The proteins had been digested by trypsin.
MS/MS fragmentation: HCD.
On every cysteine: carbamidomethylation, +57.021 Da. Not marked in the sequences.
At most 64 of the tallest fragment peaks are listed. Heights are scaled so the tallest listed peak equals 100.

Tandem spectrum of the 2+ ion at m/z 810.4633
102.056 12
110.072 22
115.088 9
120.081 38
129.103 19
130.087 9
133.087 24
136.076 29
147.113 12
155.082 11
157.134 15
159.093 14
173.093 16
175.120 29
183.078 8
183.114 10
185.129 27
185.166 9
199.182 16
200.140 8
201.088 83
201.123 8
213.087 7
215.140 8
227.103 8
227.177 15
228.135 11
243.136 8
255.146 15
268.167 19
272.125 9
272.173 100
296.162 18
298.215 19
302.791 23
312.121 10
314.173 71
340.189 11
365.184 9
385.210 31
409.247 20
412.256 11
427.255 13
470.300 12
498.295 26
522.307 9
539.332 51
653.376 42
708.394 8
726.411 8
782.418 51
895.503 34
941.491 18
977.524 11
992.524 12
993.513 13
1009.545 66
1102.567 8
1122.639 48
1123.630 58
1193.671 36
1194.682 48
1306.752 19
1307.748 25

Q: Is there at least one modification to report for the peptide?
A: No modifications to list.

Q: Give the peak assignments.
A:
m/z 102.056: a1
m/z 155.082: int. PG
m/z 157.134: int. AI-CO
m/z 173.093: a2
m/z 175.120: y1
m/z 183.078: b2-H2O
m/z 185.129: int. AI
m/z 199.182: int. IL-CO
m/z 200.140: int. LN-CO
m/z 201.088: b2
m/z 215.140: int. IE-CO
m/z 227.177: int. IL
m/z 228.135: int. LN
m/z 243.136: int. IE
m/z 255.146: y2-NH3
m/z 268.167: int. PGI
m/z 272.173: y2
m/z 296.162: b3-H2O
m/z 298.215: int. AIL
m/z 314.173: b3
m/z 409.247: b4-H2O
m/z 412.256: int. LALN
m/z 427.255: b4
m/z 470.300: a5
m/z 498.295: b5
m/z 522.307: y5-NH3
m/z 539.332: y5
m/z 653.376: y6
m/z 708.394: b7-NH3
m/z 782.418: y7
m/z 895.503: y8
m/z 992.524: y9-NH3
m/z 1009.545: y9
m/z 1122.639: y10
m/z 1193.671: y11
m/z 1194.682: y11 isotope
m/z 1306.752: y12
m/z 1307.748: y12 isotope

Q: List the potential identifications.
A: EAILALNIENPGIPR [0.99]